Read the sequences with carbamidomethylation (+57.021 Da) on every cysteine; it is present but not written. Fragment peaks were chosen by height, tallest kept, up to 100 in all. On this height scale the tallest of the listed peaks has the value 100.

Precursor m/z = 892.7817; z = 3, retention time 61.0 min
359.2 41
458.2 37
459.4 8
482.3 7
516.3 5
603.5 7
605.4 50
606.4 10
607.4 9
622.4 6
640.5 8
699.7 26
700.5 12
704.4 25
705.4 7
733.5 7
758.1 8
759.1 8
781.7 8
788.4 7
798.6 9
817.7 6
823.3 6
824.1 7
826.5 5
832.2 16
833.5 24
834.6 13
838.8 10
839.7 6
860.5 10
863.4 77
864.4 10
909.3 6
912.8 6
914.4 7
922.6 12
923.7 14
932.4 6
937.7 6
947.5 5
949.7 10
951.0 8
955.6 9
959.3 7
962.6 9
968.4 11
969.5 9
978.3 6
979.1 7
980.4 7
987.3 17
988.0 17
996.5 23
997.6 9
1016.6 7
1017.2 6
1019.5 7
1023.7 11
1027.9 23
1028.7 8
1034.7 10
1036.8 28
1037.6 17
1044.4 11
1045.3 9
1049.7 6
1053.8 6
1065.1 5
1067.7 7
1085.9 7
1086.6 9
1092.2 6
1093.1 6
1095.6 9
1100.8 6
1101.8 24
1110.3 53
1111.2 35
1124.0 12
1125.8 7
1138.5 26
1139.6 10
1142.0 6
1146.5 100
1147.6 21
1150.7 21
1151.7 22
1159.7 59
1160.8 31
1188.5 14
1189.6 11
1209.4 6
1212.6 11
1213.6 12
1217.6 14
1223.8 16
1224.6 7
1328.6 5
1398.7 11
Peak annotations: {"359.2": "y3", "458.2": "y4", "459.4": "y4 isotope", "605.4": "y5", "606.4": "y5 isotope", "704.4": "y6", "705.4": "y6 isotope", "833.5": "y7", "834.6": "y7 isotope", "922.6": "b16²⁺", "962.6": "b9", "987.3": "b17²⁺", "996.5": "y8", "997.6": "y8 isotope", "1023.7": "y17²⁺", "1036.8": "b18²⁺", "1110.3": "b19²⁺", "1124.0": "y19²⁺", "1150.7": "b20-H2O²⁺", "1159.7": "b20²⁺", "1212.6": "y10", "1223.8": "y21²⁺ or b11"}
Peptide: TETVISHPPFNIQSEYEVFVPSR (prob. 0.99)
Modified residues: none
Elemental formula: C122H182N30O38
Intensity explained: 34%
Cleavages seen: 10 of 22
Species: Trypanosoma cruzi
Neutral mass: 2675.323 Da

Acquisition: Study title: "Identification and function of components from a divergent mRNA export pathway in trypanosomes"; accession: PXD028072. The sample is from Trypanosoma cruzi Dm28c. Digested with trypsin. Measured on LTQ Orbitrap XL ETD. Low-resolution MS/MS; allow 0.5 m/z on fragment masses.